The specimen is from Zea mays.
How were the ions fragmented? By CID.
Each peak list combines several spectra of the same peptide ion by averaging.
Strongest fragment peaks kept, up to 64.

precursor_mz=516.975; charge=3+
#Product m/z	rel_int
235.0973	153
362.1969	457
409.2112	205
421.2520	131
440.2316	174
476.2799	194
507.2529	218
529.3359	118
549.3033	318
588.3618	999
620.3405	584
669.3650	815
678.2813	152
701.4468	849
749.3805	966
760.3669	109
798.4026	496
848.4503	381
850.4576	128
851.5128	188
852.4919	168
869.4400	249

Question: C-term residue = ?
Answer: Lysine [K].

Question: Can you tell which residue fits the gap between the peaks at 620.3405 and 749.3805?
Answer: Between the peaks lies a gap of 129.0400, matching glutamate (E), for which the residue mass is 129.0426.

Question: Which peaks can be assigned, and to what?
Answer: 362.1969 is y4 | 588.3618 is y6 | 701.4468 is y7 | 421.2520 is b4 | 549.3033 is b5 | 620.3405 is b6 | 749.3805 is b7 | 848.4503 is b8

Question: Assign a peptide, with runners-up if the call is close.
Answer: {"LHAVQAEVLLLASGK": 0.99}

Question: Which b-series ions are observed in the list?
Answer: b4, b5, b6, b7 and b8.

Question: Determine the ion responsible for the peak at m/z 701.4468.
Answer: Peak m/z 701.4468 -> y7: the last 7 residues (LLLASGK), charge 1+.

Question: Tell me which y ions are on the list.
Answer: y4, y6 and y7.